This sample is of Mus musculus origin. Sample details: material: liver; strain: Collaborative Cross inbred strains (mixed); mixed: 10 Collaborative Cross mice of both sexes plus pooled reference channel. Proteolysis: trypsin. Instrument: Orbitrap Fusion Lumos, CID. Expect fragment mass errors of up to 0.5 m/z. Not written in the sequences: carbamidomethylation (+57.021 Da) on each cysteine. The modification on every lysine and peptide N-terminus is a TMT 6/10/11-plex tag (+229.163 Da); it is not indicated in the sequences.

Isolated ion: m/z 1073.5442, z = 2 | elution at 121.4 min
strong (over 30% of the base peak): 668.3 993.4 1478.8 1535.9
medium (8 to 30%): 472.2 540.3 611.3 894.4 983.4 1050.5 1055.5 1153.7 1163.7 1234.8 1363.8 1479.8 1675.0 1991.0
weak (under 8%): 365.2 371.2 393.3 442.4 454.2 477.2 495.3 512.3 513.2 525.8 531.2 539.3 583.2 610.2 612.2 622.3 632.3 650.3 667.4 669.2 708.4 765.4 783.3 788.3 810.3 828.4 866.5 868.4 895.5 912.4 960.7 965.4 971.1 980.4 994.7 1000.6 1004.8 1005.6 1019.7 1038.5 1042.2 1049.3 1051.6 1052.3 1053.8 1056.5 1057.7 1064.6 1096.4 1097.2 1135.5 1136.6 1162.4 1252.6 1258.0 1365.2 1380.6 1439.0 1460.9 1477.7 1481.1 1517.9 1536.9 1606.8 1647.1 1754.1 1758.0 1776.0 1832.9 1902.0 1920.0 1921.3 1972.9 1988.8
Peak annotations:
ion	m/z
b11	1478.8
y7	668.3
y15	1535.9
b6	993.4
b3	611.3
b8	1163.7
b13	1675.0
y12	1153.7
b10	1363.8
b17	1991.0
b11 M+1	1479.8
b5 or y9-18	894.4
b2	540.3
y10	983.4
b9	1234.8
b7	1050.5
y5	472.2
y8	783.3
y17	1754.1
parent-18^2+	1064.6
b1	393.3
y7-18	650.3
y13	1252.6
y16	1606.8
b14	1776.0
y7 M+1	669.2
b17-18	1972.9
y9	912.4
a2	512.3
b16	1920.0
b14-18	1758.0
y15 M+1	1536.9
y4	371.2
b15	1832.9
a5	866.5
a3	583.2
a1	365.2
y15-18	1517.9
b7 M+1	1051.6
b3 M+1	612.2
Best match: YFAPWVGIAEDPVTGSAH, confident, 99%
PTMs: only the fixed ones; Precursor mass error: +0.2 ppm; Cleavages seen: 15 of 17; Taxon: Mus musculus; Cleavage: one end was not made by the enzyme; Residues the ladder does not order: P4-W5, P12-V13